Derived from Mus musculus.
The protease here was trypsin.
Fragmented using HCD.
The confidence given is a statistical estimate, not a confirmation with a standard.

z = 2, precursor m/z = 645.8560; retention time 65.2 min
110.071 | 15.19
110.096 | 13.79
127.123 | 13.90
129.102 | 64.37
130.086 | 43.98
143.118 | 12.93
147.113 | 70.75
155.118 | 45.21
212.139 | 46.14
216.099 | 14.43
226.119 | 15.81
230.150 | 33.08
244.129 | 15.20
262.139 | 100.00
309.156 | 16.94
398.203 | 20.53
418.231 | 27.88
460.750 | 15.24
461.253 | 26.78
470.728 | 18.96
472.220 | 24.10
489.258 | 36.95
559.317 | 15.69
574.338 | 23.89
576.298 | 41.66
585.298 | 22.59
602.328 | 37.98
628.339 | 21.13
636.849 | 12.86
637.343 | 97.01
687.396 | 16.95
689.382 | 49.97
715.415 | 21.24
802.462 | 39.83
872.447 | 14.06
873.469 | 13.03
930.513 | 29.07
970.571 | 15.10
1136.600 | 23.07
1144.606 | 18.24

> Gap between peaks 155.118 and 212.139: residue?
The residue matching the gap of 57.021 is glycine (G), residue mass 57.021.

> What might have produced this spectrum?
[Delta:H(2)C(2)]-KGNYILSAGVDK
Assignment confidence: 90%
Competing matches: none

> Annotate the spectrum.
127.123 (a(1)) | 129.102 (y(1)-H2O) | 130.086 (y(1)-NH3) | 147.113 (y(1)) | 155.118 (b(1)) | 212.139 (b(2)) | 216.099 (internal SAG) | 244.129 (y(2)-H2O) | 262.139 (y(2)) | 309.156 (b(3)-NH3) | 418.231 (y(4)) | 472.220 (b(4)-NH3) | 489.258 (y(5)) | 574.338 (a(5)) | 576.298 (y(6)) | 585.298 (b(5)-NH3) | 602.328 (b(5)) | 636.849 (prec-H2O²⁺) | 637.343 (prec-NH3²⁺) | 689.382 (y(7)) | 715.415 (b(6)) | 802.462 (y(8)) | 873.469 (b(8)) | 930.513 (b(9)) | 1136.600 (y(11)) | 1144.606 (b(11))

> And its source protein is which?
F-box-like/WD repeat-containing protein TBL1X (Tbl1x, Q9QXE7), residues 290 to 301.

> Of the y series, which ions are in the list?
y1, y2, y4, y5, y6, y7, y8 and y11.

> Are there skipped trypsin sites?
1 skipped, after K1.

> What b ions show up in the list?
b1, b2, b5, b6, b8, b9 and b11.